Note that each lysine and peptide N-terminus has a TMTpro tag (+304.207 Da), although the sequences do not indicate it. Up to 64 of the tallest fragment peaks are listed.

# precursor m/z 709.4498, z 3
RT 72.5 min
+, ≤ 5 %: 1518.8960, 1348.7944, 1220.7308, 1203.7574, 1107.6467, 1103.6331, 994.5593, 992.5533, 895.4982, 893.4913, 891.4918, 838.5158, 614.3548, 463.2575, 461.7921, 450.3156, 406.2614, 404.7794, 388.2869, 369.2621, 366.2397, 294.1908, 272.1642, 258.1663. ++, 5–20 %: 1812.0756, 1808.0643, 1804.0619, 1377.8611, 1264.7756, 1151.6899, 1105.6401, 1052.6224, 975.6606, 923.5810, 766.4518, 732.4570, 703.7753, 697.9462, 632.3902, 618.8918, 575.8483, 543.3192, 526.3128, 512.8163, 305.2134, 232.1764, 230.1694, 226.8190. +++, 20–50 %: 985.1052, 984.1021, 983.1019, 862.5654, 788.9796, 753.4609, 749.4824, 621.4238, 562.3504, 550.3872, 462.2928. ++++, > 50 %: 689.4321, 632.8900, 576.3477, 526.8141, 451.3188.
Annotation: y1 +K 451.3188, y2 +V 550.3872, y3 +A 621.4238, y4 +Q 749.4824, y5 +L 862.5654, y8 +EVL 1203.7574, b1(2+) +K 369.2621, b2(2+) +A 404.7794, b3 +D 923.5810, b3(2+) 462.2928, b4 +E 1052.6224, b4(2+) 526.8141, b5 +V 1151.6899, b5(2+) 576.3477, b6 +L 1264.7756, b6(2+) 632.8900, b7 +L 1377.8611, b7(2+) 689.4321, b8(2+) +Q 753.4609, b9(2+) +A 788.9796, b10(2+) +V 838.5158, y4-NH3 732.4570, prec-NH3(3+) 703.7753, cleaved tag 305.2134
Best candidate: KADEVLLQAVK - secure, 99%
Mods: only the fixed ones | Calculated monoisotopic mass: 2125.3292 Da | Error: -0.8 ppm | Explained intensity: 66% | Backbone bonds with an ion: 10 of 10 | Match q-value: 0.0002 | Protein's organism: Bdellovibrio bacteriovorus

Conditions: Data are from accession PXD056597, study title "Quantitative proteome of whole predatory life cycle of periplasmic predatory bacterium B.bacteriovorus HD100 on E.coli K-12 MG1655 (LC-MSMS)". The sample was obtained from Bdellovibrio bacteriovorus HD100. Recorded for this sample: strain: HD100 and K-12 MG1655; material: cell pellet; genotype: wild type; medium: Ca/HEPES buffer. Proteolytic enzyme: trypsin. Measurements were performed with Orbitrap Fusion Lumos as the instrument.